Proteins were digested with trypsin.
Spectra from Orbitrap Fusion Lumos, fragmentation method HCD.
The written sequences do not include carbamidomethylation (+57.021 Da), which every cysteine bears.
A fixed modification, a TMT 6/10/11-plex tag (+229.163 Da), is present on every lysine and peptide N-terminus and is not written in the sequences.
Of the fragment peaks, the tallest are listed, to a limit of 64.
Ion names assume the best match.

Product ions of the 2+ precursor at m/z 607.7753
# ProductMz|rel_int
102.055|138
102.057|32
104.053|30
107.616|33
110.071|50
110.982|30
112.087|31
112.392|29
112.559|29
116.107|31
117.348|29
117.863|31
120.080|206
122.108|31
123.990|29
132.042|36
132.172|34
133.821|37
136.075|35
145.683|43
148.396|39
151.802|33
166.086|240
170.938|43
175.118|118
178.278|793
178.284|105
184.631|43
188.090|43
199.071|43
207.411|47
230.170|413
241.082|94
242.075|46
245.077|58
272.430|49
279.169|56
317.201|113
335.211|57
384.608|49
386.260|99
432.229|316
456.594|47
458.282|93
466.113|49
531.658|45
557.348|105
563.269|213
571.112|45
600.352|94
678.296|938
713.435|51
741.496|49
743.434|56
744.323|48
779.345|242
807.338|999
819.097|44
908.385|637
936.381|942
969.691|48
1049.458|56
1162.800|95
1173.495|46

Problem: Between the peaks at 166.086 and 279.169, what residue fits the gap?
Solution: The separation is 113.083, consistent with leucine or isoleucine (L/I) at residue mass 113.084.

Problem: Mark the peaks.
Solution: y1 +F (166.086); y2 +L (279.169); b1 +S (317.201); b2 +D (432.229); b3 +M (563.269); b4 +D (678.296); b5 +E (807.338); b6 +E (936.381); b7 +L (1049.458); a5 (779.345); a6 (908.385); int DE (245.077); E immonium (102.055); M immonium (104.053); F immonium (120.080); tag ion (230.170)

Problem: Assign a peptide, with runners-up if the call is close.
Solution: SDMDEELF
Assignment confidence: very high, 99%

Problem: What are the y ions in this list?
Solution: y1 and y2.